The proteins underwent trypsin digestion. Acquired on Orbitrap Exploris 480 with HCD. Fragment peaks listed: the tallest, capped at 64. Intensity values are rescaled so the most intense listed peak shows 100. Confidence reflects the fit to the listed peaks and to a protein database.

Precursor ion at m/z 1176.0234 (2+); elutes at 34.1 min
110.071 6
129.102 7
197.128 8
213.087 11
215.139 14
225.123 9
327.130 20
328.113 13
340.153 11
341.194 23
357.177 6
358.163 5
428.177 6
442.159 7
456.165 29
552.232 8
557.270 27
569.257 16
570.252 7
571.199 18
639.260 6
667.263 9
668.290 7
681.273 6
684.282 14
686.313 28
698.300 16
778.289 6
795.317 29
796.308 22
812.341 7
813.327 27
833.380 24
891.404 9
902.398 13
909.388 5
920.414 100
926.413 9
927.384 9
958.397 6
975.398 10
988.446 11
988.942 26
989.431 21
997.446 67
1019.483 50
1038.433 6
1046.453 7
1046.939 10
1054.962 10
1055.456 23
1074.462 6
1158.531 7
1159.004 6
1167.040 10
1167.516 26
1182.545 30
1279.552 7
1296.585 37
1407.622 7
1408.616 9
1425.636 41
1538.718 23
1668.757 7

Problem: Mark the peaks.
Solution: y3 +GHK at 341.194, y5 +TD at 557.270, y6 +E at 686.313, y7 +F at 833.380, y8 +S at 920.414, y9 +V at 1019.483, y10 +Y at 1182.545, y11 +N at 1296.585, y12 +E at 1425.636, y13 +L at 1538.718, y15(2+) +NE at 891.404, y17(2+) +PD at 997.446, y18(2+) +D at 1054.962, b3 +EID at 358.163, b6 +PDN at 684.282, b7 +E at 813.327, b8 +L at 926.413, b9 +E at 1055.456, y1-H2O at 129.102, y8-H2O at 902.398, y11-NH3 at 1279.552, y12-H2O at 1407.622, y12-NH3 at 1408.616, y17-H2O(2+) at 988.446, y18-NH3(2+) at 1046.453, b2-H2O at 225.123, b3-H2O at 340.153, b5-H2O at 552.232, b6-NH3 at 667.263, b7-H2O at 795.317, b7-NH3 at 796.308, b8-NH3 at 909.388, b9-NH3 at 1038.433, a2 at 215.139, precursor-NH3(2+) at 1167.516, int(DP) at 213.087, int(PDN) at 327.130, int(DPD) at 328.113, int(NEL) at 357.177, int(DPDN) at 442.159, int(PDNEL) at 569.257, int(PDNELE) at 698.300, imm. H at 110.071, y17-H2O(2+) 13C at 988.942

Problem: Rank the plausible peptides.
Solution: EIDPDNELENYVSFETDGHK
Confidence: 0.99